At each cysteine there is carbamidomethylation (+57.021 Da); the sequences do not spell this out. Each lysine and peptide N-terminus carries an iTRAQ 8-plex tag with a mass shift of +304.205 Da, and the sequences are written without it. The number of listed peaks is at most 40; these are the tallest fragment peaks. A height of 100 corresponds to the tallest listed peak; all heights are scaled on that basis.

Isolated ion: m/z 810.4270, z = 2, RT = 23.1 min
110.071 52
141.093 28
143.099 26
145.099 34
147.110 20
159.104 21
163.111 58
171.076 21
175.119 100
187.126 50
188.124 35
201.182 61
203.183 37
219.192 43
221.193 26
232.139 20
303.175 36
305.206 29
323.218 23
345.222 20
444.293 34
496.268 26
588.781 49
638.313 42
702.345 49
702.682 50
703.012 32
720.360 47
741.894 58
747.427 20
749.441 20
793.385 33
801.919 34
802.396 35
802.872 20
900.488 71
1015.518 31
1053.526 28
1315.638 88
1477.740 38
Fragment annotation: 175.119 y1+, 232.139 y2+, 345.222 y3+, 444.293 y4+, 900.488 y8+, 1015.518 y9+, 720.360 b3+, 588.781 b7++, 638.313 b8++, 702.345 b3-H2O+, 801.919 prec-NH3++, 110.071 H immonium
Likeliest peptide: HYDAQQEVLGR
Chance of being right: 99%
Calculated mass: 1618.8370 Da | Bond coverage: 6 of 10 | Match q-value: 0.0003 | Protein: Xylose isomerase (C7M84_007987, A0A3R7PJ76) | Residues: 280-290 | Measured neutral mass: 1618.839 Da | Stretches of unproven order: H1-Y2, A4-E7

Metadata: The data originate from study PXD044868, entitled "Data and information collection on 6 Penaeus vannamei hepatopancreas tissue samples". The material is from Penaeus vannamei. Sample conditions: material: hepatopancreas; treatment: white spot syndrome virus infection; time: 12 h post infection. Digestion was done with trypsin. Which instrument? Q Exactive HF.